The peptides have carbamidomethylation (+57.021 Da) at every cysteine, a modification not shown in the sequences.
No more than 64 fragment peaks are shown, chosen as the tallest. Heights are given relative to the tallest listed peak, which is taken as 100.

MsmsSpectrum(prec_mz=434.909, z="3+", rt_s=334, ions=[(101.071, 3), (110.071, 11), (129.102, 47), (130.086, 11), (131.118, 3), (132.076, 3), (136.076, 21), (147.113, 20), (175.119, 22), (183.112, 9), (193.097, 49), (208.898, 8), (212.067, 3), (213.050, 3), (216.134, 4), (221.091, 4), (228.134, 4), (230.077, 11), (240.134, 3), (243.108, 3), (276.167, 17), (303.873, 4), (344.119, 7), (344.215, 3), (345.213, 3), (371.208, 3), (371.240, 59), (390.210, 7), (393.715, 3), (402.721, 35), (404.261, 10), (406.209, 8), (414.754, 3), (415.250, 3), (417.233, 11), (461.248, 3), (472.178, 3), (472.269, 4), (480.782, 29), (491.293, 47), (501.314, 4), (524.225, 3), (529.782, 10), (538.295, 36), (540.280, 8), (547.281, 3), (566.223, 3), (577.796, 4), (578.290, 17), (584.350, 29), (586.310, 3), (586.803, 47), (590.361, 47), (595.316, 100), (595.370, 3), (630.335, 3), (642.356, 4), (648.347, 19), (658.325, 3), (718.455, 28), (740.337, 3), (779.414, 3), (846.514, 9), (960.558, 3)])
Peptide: INDNQKVSKTR
ID confidence: 99%
Mods: none
Calculated mass: 1301.7052 Da
Intensity explained: 51%
Cleavages seen: 10 of 10
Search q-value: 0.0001
From protein: Troponin T, cardiac muscle (TNNT2, P45379)
Residues: 278-288
Identified fragments:
101.07  Q immonium
175.12  y1
216.13  int SK
228.13  b2
230.08  int ND
243.11  int NQ
276.17  y2
344.12  int NDN
404.26  y3
414.75  y7-18(2+)
415.25  y7-17(2+)
472.18  int NDNQ
472.27  y8-17(2+)
480.78  y8(2+)
491.29  y4
529.78  y9-17(2+)
538.30  y9(2+)
586.31  y10-18(2+)
586.80  y10-17(2+)
590.36  y5
595.32  y10(2+)
718.46  y6
846.51  y7
960.56  y8

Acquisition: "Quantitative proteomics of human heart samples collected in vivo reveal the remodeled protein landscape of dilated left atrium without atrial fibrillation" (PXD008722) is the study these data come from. Taxon: Homo sapiens. Conditions of this sample: material: right atrium biopsy; clinical group: mitral valve regurgitation; fraction: 10. The proteins had been digested by trypsin. Spectra were acquired by HCD fragmentation; the instrument was Q Exactive.